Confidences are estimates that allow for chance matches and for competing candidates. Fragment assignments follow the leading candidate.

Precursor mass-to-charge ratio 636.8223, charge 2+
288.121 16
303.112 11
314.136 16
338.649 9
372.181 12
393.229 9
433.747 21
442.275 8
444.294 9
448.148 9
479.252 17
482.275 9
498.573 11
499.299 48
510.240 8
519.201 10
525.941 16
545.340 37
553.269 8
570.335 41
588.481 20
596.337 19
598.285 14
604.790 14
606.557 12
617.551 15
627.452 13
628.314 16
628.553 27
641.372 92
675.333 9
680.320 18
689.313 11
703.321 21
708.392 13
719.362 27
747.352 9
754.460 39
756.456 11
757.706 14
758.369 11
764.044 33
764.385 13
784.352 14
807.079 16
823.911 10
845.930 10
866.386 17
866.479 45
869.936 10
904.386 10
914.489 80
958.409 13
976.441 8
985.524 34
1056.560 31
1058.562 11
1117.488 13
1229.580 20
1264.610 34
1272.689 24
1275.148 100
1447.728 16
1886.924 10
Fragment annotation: 641.372 = y7, 914.489 = y9, 499.299 = y5, 570.335 = y6, 754.460 = y8, 985.524 = y10, 1056.560 = y11, 628.314 = precursor-NH3^2, 288.121 = b3, 303.112 = internal AAC[Carbamidomethyl], 482.275 = y5-NH3, 442.275 = y4
Likeliest peptide: SEAAC[Carbamidomethyl]LAAGPGIR 0.99
Modifications: carbamidomethylation on C5
Precursor error: +0.6 ppm
Share of listed intensity explained: 32%
Cleavages seen: 8 of 12
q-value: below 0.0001
Source protein: Attractin (ATRN, O75882)
Observed mass: 1271.630 Da
Residues the ladder does not order: S1-E2, P10-R13

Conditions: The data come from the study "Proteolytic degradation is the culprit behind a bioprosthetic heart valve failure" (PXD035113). Sample species: Homo sapiens. The sample was digested using trypsin. The experiment used maXis as its mass spectrometer.